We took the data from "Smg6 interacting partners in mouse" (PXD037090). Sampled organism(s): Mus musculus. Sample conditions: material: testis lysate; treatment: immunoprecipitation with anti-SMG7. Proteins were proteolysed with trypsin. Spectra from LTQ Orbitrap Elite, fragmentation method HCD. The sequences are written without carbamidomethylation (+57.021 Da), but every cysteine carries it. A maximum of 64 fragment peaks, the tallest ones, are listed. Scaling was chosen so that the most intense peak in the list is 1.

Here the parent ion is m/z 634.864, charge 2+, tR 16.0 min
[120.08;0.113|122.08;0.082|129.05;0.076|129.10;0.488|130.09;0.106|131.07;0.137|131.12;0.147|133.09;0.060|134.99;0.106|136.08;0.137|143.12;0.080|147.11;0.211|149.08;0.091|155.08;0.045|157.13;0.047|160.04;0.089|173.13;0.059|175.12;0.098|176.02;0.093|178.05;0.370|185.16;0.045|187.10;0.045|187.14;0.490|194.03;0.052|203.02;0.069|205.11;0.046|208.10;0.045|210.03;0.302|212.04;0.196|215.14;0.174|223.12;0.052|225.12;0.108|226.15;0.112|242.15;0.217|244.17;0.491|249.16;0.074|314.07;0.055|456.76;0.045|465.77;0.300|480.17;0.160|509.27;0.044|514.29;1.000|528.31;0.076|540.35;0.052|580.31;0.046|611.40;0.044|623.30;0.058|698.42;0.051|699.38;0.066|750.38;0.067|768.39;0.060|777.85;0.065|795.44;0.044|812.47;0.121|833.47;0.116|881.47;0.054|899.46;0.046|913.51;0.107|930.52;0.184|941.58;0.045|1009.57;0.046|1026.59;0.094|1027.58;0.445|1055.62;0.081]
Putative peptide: IQPPGSAVASTIK, highly likely, 90%
Calculated mass: 1267.7136 Da | Share of listed intensity explained: 38% | Bonds covered: 5 of 12 | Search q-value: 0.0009 | Precursor neutral mass: 1267.713 Da | Order not fixed by the main ion series: I1-Q2, G5-S6, A7-I12
Peak annotations:
[120.08;0.113 (?)|122.08;0.082 (?)|129.05;0.076 (?)|129.10;0.488 (y1-H2O)|130.09;0.106 (y1-NH3)|131.07;0.137 (?)|131.12;0.147 (?)|133.09;0.060 (?)|134.99;0.106 (?)|136.08;0.137 (?)|143.12;0.080 (?)|147.11;0.211 (y1)|149.08;0.091 (?)|155.08;0.045 (?)|157.13;0.047 (?)|160.04;0.089 (?)|173.13;0.059 (?)|175.12;0.098 (?)|176.02;0.093 (?)|178.05;0.370 (?)|185.16;0.045 (?)|187.10;0.045 (?)|187.14;0.490 (?)|194.03;0.052 (?)|203.02;0.069 (?)|205.11;0.046 (?)|208.10;0.045 (?)|210.03;0.302 (?)|212.04;0.196 (?)|215.14;0.174 (?)|223.12;0.052 (?)|225.12;0.108 (b2-NH3)|226.15;0.112 (?)|242.15;0.217 (b2)|244.17;0.491 (?)|249.16;0.074 (?)|314.07;0.055 (?)|456.76;0.045 (y10-H2O^2)|465.77;0.300 (y10^2)|480.17;0.160 (?)|509.27;0.044 (int(PPGSAV))|514.29;1.000 (y11^2)|528.31;0.076 (?)|540.35;0.052 (?)|580.31;0.046 (b6)|611.40;0.044 (?)|623.30;0.058 (?)|698.42;0.051 (?)|699.38;0.066 (?)|750.38;0.067 (?)|768.39;0.060 (?)|777.85;0.065 (?)|795.44;0.044 (?)|812.47;0.121 (?)|833.47;0.116 (y9)|881.47;0.054 (?)|899.46;0.046 (?)|913.51;0.107 (?)|930.52;0.184 (y10)|941.58;0.045 (?)|1009.57;0.046 (y11-H2O)|1026.59;0.094 (?)|1027.58;0.445 (y11)|1055.62;0.081 (?)]